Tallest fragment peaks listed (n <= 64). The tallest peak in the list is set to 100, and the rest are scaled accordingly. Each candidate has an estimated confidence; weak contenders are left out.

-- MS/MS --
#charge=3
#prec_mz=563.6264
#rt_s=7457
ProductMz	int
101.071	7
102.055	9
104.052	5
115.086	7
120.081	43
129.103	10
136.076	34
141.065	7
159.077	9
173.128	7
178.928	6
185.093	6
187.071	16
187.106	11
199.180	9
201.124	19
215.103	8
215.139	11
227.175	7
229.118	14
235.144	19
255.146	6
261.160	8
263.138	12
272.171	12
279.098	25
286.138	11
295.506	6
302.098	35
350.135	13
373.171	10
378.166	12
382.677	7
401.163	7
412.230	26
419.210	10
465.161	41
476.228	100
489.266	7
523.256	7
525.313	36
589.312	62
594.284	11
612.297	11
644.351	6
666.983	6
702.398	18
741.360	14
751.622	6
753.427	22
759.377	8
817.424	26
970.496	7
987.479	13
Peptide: ADGPASIFIDIIGM(+15.99)PR
Confidence: 0.99
Modifications: oxidation on M14 | Formula: C75H121N19O23S | Theoretical neutral mass: 1687.8603 Da | Share of listed intensity explained: 58% | Backbone bonds with an ion: 8 of 15 | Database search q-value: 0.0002 | Organism: Rhizobium johnstonii
Assigned peaks:
immonium M: 104.052
immonium F: 120.081
a2: 159.077
int SI-CO: 173.128
b2: 187.071
int II-CO: 199.180
int SI: 201.124
int II: 227.175
int ID: 229.118
y2-NH3: 255.146
int IF: 261.160
y2: 272.171
y4-CH4SO: 412.230
y3: 419.210
y4: 476.228
y5-CH4SO: 525.313
y5: 589.312
b7-H2O: 594.284
b7: 612.297
y6: 702.398
b8-H2O: 741.360
y7-CH4SO: 753.427
y7: 817.424
b10: 987.479

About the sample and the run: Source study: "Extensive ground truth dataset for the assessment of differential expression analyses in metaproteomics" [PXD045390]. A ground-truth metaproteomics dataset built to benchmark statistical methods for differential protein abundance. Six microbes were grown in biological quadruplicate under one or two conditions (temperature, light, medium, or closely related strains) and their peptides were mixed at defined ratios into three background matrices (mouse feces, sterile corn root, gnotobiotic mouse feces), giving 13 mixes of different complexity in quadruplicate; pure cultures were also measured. The peptides come from proteins digested with trypsin. Fragmentation: HCD; instrument: Orbitrap Exploris 480.